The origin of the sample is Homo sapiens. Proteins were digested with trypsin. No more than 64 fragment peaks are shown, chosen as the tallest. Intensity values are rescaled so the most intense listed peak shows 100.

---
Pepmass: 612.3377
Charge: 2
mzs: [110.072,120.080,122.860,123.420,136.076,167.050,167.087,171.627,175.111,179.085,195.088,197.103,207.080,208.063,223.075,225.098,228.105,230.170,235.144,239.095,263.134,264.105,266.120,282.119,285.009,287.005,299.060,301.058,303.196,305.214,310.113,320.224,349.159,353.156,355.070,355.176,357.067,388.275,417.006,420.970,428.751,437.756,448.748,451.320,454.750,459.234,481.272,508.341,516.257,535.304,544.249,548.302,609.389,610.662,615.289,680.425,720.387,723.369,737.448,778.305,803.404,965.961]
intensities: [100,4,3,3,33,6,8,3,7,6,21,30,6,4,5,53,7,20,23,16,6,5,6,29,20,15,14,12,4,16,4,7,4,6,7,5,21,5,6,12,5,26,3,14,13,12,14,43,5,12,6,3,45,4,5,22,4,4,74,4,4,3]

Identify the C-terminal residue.
Lysine, K.

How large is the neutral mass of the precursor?
The m/z less the proton mass (1.00728), all multiplied by 2, is 1222.661 Da.

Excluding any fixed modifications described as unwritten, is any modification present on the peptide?
Yes. Present: a TMTpro tag on K9.

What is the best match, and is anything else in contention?
YVSHGATGK[TMTpro] - 0.99

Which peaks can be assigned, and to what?
immonium H (110.072) | immonium Y (136.076) | int(HG) (195.088) | int(SH-CO) (197.103) | int(SH) (225.098) | a2 (235.144) | int(SHG) (282.119) | tag ion (305.214) | int(SHGA) (353.156) | y6-H2O^2 (428.751) | y6^2 (437.756) | y1 (451.320) | y7^2 (481.272) | y2 (508.341) | a5 (516.257) | b5 (544.249) | y3 (609.389) | b6 (615.289) | y4 (680.425) | y5 (737.448)

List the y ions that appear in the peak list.
y1, y2, y3, y4, y5, y6 and y7.

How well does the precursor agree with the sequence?
Expected m/z 612.3388; deviation -1.8 ppm.

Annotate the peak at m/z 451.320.
Ion: y1. m/z: 451.320. Corresponds to the last residue (K), charge 1+.

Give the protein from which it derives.
Argininosuccinate synthase (ASS1, P00966), residues 113 to 121.